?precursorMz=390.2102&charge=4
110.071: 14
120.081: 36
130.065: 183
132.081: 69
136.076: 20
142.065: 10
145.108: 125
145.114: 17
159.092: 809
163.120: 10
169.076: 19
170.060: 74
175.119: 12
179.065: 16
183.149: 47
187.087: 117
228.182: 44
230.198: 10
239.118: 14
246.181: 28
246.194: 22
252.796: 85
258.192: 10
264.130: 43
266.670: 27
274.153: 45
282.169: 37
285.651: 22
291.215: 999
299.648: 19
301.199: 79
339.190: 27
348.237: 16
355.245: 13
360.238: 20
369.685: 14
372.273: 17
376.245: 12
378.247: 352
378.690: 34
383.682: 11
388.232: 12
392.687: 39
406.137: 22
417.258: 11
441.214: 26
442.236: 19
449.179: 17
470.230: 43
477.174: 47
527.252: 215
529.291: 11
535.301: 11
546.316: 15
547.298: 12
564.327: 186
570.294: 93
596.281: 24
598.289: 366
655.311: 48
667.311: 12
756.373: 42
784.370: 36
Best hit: (+144.10)-HGMGAWPIWSK(+144.10)
Match confidence: secure, 99%
Other possibilities: n/a
Calculated monoisotopic mass: 1556.8166 Da | Share of listed intensity explained: 74% | Bonds covered: 10 of 10 | Species: Mus musculus
Assignments: 291.215: y1 | 159.092: immonium W | 598.289: b5 | 378.247: y2 | 527.252: b4 | 564.327: y3 | 145.108: intact tag | 570.294: a5 | 274.153: y3-NH3^2 | 264.130: b4^2 | 470.230: b3 | 756.373: a6 | 392.687: b6^2 | 282.169: b1 | 784.370: b6 | 339.190: b2 | 441.214: b7^2 | 360.238: y2-H2O | 442.236: a3 | 299.648: b5^2 | 546.316: y3-H2O | 110.071: immonium H | 547.298: y3-NH3 | 383.682: b6-H2O^2

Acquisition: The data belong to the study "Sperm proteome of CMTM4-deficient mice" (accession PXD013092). Organism(s): Mus musculus. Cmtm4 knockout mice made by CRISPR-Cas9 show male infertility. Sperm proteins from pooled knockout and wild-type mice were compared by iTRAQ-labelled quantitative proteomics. The sample: material: sperm; itraq mix: Cmtm4 knockout and wild type. Proteins were proteolysed with trypsin. The mass spectrometer used for acquisition was Q Exactive.